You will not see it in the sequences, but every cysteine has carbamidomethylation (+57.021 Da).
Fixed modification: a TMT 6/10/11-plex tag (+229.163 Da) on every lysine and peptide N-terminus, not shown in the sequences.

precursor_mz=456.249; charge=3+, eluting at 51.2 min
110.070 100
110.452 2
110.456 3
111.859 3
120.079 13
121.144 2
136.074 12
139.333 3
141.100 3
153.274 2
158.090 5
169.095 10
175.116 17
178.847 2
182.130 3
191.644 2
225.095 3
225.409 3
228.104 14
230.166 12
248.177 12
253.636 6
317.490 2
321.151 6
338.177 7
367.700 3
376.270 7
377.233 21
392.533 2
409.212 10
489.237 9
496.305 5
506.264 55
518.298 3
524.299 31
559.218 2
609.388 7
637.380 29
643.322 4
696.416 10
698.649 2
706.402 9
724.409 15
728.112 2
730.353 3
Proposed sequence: FFLSHPAYR
Estimated confidence: firm, 99%
Next best: n/a
Mods: only the fixed ones | Formula: C64[13C]4H96N15[15N]O14 | Monoisotopic mass: 1365.7396 Da | Bonds covered: 8 of 8 | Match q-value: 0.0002 | Precursor neutral mass: 1365.725 Da
Peak labels:
175.116,y1 +R
338.177,y2 +Y
409.212,y3 +A
506.264,y4 +P
253.636,y4^2
643.322,y5 +H
730.353,y6 +S
377.233,b1 +F
524.299,b2 +F
637.380,b3 +L
724.409,b4 +S
158.090,y1-NH3
321.151,y2-NH3
489.237,y4-NH3
706.402,b4-H2O
496.305,a2
609.388,a3
696.416,a4
141.100,internal PA-CO
169.095,internal PA
225.095,internal SH
110.070,H immonium
120.079,F immonium
136.074,Y immonium
230.166,cleaved tag

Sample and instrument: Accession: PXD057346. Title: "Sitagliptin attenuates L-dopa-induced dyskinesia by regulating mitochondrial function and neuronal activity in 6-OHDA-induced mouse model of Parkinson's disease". Origin (species): Mus musculus. Sample details: run type: fraction series; material: striatum; mixed conditions: vehicle + L-dopa and sitagliptin + L-dopa; fraction: fraction 09. Digestion protease: trypsin. Instrument: Orbitrap Exploris 240, HCD.